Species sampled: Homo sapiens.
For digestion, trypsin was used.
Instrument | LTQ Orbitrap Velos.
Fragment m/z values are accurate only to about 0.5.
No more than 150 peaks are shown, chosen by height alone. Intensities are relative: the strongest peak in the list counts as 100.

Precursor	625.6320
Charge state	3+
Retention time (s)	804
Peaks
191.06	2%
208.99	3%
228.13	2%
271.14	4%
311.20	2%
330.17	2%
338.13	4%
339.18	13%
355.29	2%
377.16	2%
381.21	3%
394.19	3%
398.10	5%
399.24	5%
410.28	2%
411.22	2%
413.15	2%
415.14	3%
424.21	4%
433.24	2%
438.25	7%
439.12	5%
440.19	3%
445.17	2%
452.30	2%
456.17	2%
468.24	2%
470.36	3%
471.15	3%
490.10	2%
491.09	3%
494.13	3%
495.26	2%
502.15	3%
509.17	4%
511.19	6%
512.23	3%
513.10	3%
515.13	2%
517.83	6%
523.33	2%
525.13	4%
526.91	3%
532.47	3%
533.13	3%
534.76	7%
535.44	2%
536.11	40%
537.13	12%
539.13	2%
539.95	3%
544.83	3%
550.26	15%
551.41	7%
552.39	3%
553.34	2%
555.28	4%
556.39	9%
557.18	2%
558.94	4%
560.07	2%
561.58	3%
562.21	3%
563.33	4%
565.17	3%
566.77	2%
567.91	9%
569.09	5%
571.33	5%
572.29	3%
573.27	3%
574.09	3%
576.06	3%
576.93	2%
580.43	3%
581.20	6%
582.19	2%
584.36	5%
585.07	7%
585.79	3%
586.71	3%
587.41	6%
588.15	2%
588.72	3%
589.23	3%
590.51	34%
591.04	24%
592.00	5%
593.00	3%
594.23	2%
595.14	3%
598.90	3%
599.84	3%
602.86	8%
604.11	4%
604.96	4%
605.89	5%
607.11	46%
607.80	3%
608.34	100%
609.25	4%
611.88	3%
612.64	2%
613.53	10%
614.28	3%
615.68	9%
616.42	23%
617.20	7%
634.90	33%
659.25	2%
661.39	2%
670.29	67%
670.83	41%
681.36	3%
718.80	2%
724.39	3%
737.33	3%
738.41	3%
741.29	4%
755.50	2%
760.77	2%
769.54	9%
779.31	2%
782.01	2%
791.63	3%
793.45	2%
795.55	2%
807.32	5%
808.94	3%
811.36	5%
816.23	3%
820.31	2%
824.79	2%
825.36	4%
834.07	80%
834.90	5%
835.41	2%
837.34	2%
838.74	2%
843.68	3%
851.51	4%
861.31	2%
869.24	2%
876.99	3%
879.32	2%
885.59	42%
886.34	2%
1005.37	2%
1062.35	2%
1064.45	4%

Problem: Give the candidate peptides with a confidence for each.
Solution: VTHEGSTVEKTVAPTECS
P(correct): 99%
Alternatives: none

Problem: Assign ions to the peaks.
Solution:
* 536.11 = y5
* 537.13 = y5 isotope
* 556.39 = b16(3+)
* 591.04 = b17(3+)
* 607.11 = y6
* 634.90 = b12(2+)
* 670.29 = b13(2+)
* 769.54 = y15(2+) or b15(2+)
* 807.32 = y8
* 811.36 = b8
* 834.07 = b16(2+)
* 885.59 = b17(2+)
* 1064.45 = y10

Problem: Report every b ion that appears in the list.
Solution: b8, b12, b13, b16 and b17.

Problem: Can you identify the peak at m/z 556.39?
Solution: The peak at m/z 556.39 is b16(3+): the first 16 residues (VTHEGSTVEKTVAPTE), charge 3+.

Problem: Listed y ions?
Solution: y5, y6, y8 and y10.